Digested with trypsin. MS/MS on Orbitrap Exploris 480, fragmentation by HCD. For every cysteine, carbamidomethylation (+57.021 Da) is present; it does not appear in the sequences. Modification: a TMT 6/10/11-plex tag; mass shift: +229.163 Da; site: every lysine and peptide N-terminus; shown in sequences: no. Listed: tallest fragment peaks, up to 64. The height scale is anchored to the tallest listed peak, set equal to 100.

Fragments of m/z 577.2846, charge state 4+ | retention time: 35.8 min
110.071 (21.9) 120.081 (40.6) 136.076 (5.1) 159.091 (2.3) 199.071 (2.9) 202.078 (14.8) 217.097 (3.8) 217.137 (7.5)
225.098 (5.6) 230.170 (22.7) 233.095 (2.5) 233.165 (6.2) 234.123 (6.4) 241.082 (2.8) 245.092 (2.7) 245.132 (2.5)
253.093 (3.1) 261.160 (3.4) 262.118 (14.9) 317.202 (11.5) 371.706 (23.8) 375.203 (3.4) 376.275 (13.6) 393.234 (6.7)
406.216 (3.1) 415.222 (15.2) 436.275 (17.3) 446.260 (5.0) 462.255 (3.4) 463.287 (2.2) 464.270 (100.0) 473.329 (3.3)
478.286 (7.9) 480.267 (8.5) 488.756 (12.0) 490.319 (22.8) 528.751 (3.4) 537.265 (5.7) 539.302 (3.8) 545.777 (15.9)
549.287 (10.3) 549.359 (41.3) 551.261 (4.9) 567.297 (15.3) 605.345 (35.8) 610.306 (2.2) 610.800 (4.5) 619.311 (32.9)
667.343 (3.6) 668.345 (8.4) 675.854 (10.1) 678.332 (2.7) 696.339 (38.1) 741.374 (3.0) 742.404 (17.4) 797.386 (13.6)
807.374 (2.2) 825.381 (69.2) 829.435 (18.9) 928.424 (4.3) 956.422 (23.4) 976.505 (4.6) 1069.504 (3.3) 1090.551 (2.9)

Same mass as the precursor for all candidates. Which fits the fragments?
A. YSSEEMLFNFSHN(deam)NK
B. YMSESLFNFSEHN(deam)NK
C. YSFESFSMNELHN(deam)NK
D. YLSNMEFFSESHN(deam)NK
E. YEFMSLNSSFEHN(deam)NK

Candidate A.

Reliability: almost certain, 98%
Ions assigned: 110.071 imm. H, 120.081 imm. F, 136.076 imm. Y, 217.137 internal ML-CO, 225.098 internal SH, 230.170 intact tag, 233.165 internal LF-CO, 234.123 internal FN-CO, 245.132 internal ML, 253.093 internal HN(deam), 261.160 internal LF, 262.118 internal FN, 371.706 y4++, 375.203 internal LFN, 376.275 y1, 393.234 b1, 406.216 y5-H2O++, 415.222 y5++, 462.255 b2-H2O, 480.267 b2, 488.756 y6++, 490.319 y2, 537.265 y7-NH3++, 539.302 a3, 545.777 y7++, 549.287 b3-H2O, 567.297 b3, 605.345 y3, 610.306 y8-H2O++, 610.800 y8-NH3++, 619.311 y8++, 667.343 y9-NH3++, 668.345 a4, 675.854 y9++, 678.332 b4-H2O, 696.339 b4, 741.374 y10++, 742.404 y4, 797.386 y11-NH3++, 807.374 b5-H2O, 825.381 b5, 829.435 y5, 928.424 a6, 956.422 b6, 976.505 y6, 1069.504 b7, 1090.551 y7